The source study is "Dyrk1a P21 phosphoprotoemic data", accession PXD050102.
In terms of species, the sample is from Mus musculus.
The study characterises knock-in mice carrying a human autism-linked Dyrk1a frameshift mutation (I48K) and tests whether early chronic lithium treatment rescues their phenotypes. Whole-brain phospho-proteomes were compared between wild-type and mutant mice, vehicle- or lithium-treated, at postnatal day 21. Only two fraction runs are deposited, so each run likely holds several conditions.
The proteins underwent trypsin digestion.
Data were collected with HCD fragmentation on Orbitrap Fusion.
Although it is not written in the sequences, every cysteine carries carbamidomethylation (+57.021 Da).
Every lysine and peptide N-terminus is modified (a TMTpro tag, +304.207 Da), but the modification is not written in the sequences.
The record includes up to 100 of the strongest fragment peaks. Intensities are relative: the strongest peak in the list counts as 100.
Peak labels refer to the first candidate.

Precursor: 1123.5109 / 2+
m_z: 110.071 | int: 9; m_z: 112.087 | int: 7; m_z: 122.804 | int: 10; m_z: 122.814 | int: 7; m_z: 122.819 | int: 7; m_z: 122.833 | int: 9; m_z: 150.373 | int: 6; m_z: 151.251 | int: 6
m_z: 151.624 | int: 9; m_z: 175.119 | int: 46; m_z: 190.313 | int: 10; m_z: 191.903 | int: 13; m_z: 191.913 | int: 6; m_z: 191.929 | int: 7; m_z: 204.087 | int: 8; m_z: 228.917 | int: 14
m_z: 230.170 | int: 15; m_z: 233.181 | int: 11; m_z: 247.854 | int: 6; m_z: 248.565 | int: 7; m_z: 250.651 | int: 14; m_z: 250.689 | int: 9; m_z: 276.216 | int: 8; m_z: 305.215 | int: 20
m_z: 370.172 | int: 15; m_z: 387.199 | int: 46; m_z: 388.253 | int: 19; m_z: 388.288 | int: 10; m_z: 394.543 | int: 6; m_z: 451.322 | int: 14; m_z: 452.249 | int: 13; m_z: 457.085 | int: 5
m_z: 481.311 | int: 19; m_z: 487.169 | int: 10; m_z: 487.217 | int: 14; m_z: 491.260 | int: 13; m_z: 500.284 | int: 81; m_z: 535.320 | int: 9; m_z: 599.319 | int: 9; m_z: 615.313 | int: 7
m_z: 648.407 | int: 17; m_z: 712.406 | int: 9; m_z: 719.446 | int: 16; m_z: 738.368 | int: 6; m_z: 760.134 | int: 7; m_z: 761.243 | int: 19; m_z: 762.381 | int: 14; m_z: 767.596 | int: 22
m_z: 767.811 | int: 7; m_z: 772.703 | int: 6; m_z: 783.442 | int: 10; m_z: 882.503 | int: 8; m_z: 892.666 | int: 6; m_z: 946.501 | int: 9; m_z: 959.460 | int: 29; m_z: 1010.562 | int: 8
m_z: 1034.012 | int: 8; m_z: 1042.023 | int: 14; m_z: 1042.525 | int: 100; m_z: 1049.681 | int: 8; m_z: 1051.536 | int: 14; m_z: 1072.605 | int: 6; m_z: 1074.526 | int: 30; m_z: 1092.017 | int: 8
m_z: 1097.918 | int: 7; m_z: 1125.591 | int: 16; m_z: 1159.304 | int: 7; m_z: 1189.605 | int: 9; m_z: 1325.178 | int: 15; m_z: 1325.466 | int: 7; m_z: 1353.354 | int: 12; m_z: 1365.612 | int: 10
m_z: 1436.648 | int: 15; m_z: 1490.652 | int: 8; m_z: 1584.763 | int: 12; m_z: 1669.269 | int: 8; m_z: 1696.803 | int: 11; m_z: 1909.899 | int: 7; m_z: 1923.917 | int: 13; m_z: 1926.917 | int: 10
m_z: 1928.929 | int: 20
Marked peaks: [(500.284, "y4"), (387.199, "y3"), (175.119, "y1"), (1074.526, "prec-H3PO4^2+"), (959.460, "y8-H3PO4"), (305.215, "cleaved tag"), (648.407, "b3-CH4SO"), (1125.591, "b7-CH4SO"), (719.446, "b4-CH4SO"), (370.172, "y3-NH3"), (1436.648, "y12-H3PO4"), (762.381, "y6"), (452.249, "b1"), (1696.803, "y14-H3PO4"), (783.442, "b4"), (1365.612, "y11-H3PO4"), (535.320, "b2-CH4SO"), (712.406, "b3"), (1189.605, "b7"), (946.501, "b5"), (599.319, "b2"), (1010.562, "b6-CH4SO"), (882.503, "b5-CH4SO"), (767.811, "y12^2+"), (615.313, "y5"), (112.087, "immonium R-NH3")]
Proposed peptides:
1) M(+15.99)FLAYQDQS(+79.97)FDIPDR, high
Calculated monoisotopic mass: 2245.0087 Da; Precursor error: -0.7 ppm; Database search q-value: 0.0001; Neutral mass: 2245.007 Da; Order not shown by the fragments: Q6-D7, Q8-S9, P13-D14